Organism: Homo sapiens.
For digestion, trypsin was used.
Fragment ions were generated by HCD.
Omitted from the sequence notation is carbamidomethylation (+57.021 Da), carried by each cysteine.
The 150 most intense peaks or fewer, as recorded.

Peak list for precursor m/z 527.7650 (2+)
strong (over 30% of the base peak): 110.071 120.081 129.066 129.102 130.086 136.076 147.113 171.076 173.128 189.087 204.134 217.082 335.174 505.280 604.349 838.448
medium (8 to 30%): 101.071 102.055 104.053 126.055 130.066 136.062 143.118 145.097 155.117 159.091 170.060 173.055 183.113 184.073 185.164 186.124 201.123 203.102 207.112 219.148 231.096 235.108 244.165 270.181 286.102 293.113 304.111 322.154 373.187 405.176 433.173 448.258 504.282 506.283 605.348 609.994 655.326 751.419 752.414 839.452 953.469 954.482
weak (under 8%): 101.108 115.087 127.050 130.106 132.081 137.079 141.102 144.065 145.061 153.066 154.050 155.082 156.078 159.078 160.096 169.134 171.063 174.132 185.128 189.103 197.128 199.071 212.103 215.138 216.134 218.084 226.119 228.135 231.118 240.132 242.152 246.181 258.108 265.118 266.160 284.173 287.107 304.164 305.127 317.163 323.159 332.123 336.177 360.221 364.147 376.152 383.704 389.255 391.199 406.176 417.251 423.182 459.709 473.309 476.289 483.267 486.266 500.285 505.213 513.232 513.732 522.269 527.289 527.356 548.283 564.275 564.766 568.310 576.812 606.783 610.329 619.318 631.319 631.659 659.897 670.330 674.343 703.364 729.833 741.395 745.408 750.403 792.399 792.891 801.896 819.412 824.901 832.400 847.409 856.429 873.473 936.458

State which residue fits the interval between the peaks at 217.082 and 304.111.
Observed difference: 87.029. Matching residue: serine (S). Residue mass: 87.032.

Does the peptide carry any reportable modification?
Negative.

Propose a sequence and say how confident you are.
TDSFVGLMGK 99%

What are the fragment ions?
147.113 (y1), 204.134 (y2), 335.174 (y3), 448.258 (y4), 505.280 (y5), 604.349 (y6), 751.419 (y7), 838.448 (y8), 953.469 (y9), 217.082 (b2), 304.111 (b3), 129.102 (y1-H2O), 130.086 (y1-NH3), 186.124 (y2-H2O), 317.163 (y3-H2O), 199.071 (b2-H2O), 286.102 (b3-H2O), 433.173 (b4-H2O), 189.087 (a2), 207.112 (int. SF-CO), 235.108 (int. SF), 270.181 (int. VGL), 304.164 (int. FVG), 391.199 (int. SFVG), 417.251 (int. FVGL), 101.108 (imm(K)), 104.053 (imm(M)), 120.081 (imm(F)), 130.106 (y1-H2O iso1), 218.084 (b2 iso1), 287.107 (b3-H2O iso1), 336.177 (y3 iso1), 506.283 (y5 iso1), 605.348 (y6 iso1), 839.452 (y8 iso1)

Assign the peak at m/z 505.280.
At m/z 505.280 the ion is y5, which denotes the last 5 residues (GLMGK), charge 1+.

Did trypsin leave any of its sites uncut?
No.